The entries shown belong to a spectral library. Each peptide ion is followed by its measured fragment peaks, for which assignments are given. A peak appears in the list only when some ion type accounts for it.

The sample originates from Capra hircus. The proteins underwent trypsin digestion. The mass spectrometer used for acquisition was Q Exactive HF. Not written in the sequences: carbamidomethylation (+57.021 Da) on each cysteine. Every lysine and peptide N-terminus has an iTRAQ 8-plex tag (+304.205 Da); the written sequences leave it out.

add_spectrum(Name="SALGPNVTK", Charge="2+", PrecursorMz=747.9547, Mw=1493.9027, Mz=[463.2777, 392.2411, 576.3625, 633.3855, 374.2314, 451.3133, 552.3633, 919.5492, 844.4782, 548.3682, 445.2673, 435.2838, 862.5266, 305.2085, 212.1039, 943.5596, 915.5482, 269.1243, 311.1715, 368.1941, 1032.6277, 1103.6708, 651.4313, 816.4815, 1044.5991, 1026.5913, 765.4744, 364.2435, 127.0872, 155.0816, 901.5477], int=[100, 70, 64, 50, 44, 44, 39, 38, 36, 32, 32, 30, 23, 23, 20, 18, 14, 14, 13, 11, 11, 11, 10, 7, 7, 5, 5, 5, 4, 4, 3], label=["b2", "b1", "b3", "b4", "y4-H2O++", "y1", "y2", "y6", "b6", "a3", "b2-H2O", "a2", "y5", "intact tag", "PN internal", "b7", "a7", "GPN internal", "PNV internal", "GPNV internal", "y7", "y8", "y3", "a6", "b8", "b8-H2O", "y4", "a1", "GP-CO internal", "GP internal", "y6-H2O"])
Confidence: 99%

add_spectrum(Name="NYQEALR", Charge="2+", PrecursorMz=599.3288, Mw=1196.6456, Mz=[893.4457, 175.1191, 419.2517, 359.2402, 839.4193, 136.0755, 779.4092, 582.3116, 158.0929, 710.3754, 910.4573, 112.0873, 271.1768, 616.3432, 101.0713, 488.2835, 590.8195, 102.0551, 329.1460, 292.1295, 554.3170, 258.1079, 811.4229, 288.2053, 421.1726, 822.3904, 185.1288, 157.1337, 342.2162, 682.3832, 762.3907, 693.3444], int=[100, 82, 48, 29, 27, 25, 24, 20, 19, 18, 14, 13, 13, 12, 11, 10, 10, 10, 10, 9, 9, 8, 7, 7, 6, 6, 5, 5, 5, 5, 4, 4], label=["b5-NH3", "y1", "b1", "y3", "b4", "imm(Y)", "y6", "b2", "y1-NH3", "b3", "b5", "imm(R-NH3)", "y2-NH3", "y5", "imm(Q)", "y4", "p-NH3++", "imm(E)", "QEA internal", "YQ internal", "a2", "QE internal", "a4", "y2", "YQE internal", "b4-NH3", "AL internal", "AL-CO internal", "y3-NH3", "a3", "y6-NH3", "b3-NH3"])
Confidence: 99%

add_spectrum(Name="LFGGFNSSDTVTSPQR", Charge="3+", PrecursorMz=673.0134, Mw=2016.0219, Mz=[175.1190, 418.2952, 383.1996, 588.3066, 679.3982, 158.0927, 487.2630, 687.3779, 788.4316, 565.3634, 400.2315, 903.4397, 826.4748, 112.0872, 101.0711], int=[100, 72, 65, 60, 33, 26, 23, 21, 20, 19, 18, 18, 18, 16, 13], label=["y1", "b1", "y3-NH3", "y5", "b4", "y1-NH3", "y4", "y6", "y7", "b2", "y3", "y8", "b5", "imm(R-NH3)", "imm(Q)"])
Confidence: 99%

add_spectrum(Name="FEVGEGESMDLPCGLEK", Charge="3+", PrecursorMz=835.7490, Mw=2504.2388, Mz=[581.3195, 1007.5457, 680.3877, 1385.6145, 451.3156, 452.2754, 750.4640, 866.4516, 258.0912, 1052.5192, 580.3569, 504.2769, 910.4954, 315.1121, 737.4107, 230.0960, 187.0715, 923.4751, 104.0528, 334.1057, 102.0550, 1121.5435, 1139.5491, 191.0850, 652.3915, 693.4346, 219.0803, 218.0592, 562.3454, 424.2826, 428.1944, 331.1450, 838.4594, 553.3260, 1024.5219, 256.0935, 133.0431, 455.7508, 557.2396, 274.1044, 244.0933, 1498.6841, 989.5352, 159.0773, 373.1336, 286.1410, 157.0973], int=[100, 70, 61, 54, 54, 53, 50, 46, 45, 44, 44, 44, 34, 33, 32, 32, 29, 27, 24, 23, 23, 21, 18, 18, 15, 14, 14, 13, 13, 12, 11, 10, 10, 10, 10, 9, 9, 9, 9, 8, 6, 5, 4, 4, 4, 4, 4], label=["b2", "y6", "b3", "b10", "y1", "b1", "y4", "b5", "PC internal", "b7", "y2", "y6++", "y5", "PCG internal", "b4", "PC-CO internal", "GE internal", "b6", "imm(M)", "SMD internal", "imm(E)", "b8-H2O", "b8", "SM-CO internal", "a3", "y3", "SM internal", "CG internal", "y2-H2O", "a1", "LPCG internal", "CGL internal", "a5", "a2", "a7", "GES-H2O internal", "imm(C(cam))", "y5++", "PCGLE internal", "GES internal", "GEG internal", "b11", "y6-H2O", "GE-CO internal", "GEGE internal", "EVG internal", "VG internal"])
Confidence: 99%